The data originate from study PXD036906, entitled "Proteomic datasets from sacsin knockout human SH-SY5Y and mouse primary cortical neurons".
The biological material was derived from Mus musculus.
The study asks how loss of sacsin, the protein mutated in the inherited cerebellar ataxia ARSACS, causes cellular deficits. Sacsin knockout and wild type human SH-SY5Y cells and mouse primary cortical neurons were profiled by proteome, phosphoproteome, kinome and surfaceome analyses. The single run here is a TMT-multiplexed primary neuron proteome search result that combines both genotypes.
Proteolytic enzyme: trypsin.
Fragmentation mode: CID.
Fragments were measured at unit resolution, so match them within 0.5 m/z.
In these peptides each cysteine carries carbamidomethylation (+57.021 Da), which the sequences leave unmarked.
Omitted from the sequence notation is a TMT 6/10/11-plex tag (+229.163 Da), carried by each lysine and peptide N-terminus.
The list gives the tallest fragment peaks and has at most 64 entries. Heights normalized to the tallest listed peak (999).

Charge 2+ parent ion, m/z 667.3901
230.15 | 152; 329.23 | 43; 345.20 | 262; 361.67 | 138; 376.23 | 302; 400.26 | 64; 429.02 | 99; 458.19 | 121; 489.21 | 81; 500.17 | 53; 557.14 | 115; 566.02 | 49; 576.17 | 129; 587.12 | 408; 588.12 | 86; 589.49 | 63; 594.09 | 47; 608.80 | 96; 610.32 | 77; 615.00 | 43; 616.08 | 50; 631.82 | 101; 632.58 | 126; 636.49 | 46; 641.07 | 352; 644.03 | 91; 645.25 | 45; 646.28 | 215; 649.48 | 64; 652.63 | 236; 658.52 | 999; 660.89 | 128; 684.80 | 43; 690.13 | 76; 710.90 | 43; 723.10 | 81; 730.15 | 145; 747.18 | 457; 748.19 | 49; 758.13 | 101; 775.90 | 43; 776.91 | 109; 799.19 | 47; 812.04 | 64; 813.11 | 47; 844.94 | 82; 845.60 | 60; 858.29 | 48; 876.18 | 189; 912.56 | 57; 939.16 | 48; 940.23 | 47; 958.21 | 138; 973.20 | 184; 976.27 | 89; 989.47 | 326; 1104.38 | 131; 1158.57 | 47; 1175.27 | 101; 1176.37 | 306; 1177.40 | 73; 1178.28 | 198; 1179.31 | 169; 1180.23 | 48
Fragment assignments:
  376.23 y1
  489.21 y2
  576.17 y3
  690.13 y4
  747.18 y5
  876.18 y6
  989.47 y7
  345.20 b1
  458.19 b2
  587.12 b3
  644.03 b4
  758.13 b5
  958.21 b7
  858.29 y6-H2O
  616.08 a4
  730.15 y5-NH3 or a5
  658.52 prec-H2O^2+
  588.12 b3 isotope
  748.19 y5 isotope
Matches:
1. DLEGNSLK	99%
Molecular formula: C52[13C]8H102N12[15N]2O19; Precursor mass error: +0.1 ppm; Intensity explained: 48%; Bond coverage: 7 of 7; Source protein: Protocadherin-19 (Pcdh19, Q80TF3); Precursor neutral mass: 1332.766 Da; Residues the ladder does not order: none